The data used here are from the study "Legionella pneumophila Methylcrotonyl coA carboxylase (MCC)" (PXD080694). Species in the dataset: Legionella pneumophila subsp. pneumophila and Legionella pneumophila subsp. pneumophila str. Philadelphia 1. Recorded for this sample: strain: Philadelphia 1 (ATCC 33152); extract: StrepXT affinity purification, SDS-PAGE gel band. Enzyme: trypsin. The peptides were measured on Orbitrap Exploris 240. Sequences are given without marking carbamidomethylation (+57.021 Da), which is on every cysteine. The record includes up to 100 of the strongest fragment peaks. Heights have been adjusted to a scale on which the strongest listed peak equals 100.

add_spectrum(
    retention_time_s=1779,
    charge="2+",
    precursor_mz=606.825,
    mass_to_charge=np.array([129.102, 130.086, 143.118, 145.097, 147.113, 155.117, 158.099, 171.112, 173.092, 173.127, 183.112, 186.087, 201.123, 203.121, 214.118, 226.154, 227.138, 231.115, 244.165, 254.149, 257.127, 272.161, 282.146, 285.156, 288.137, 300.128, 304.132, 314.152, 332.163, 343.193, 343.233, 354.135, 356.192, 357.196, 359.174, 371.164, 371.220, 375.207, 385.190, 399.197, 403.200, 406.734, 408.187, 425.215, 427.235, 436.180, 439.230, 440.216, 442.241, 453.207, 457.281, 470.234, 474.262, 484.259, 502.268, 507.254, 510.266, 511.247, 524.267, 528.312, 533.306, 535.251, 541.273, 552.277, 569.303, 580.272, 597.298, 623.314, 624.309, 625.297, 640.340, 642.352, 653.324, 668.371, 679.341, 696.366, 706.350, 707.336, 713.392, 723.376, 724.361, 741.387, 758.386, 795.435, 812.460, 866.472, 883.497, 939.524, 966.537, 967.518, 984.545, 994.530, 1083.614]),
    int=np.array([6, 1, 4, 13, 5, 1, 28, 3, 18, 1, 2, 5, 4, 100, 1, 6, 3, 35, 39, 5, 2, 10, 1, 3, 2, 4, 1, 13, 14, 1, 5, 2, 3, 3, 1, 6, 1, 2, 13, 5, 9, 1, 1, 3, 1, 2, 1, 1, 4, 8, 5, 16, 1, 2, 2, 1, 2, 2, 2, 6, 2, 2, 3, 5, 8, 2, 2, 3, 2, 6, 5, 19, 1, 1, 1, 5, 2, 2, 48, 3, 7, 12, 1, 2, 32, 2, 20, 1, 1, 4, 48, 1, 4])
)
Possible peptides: none found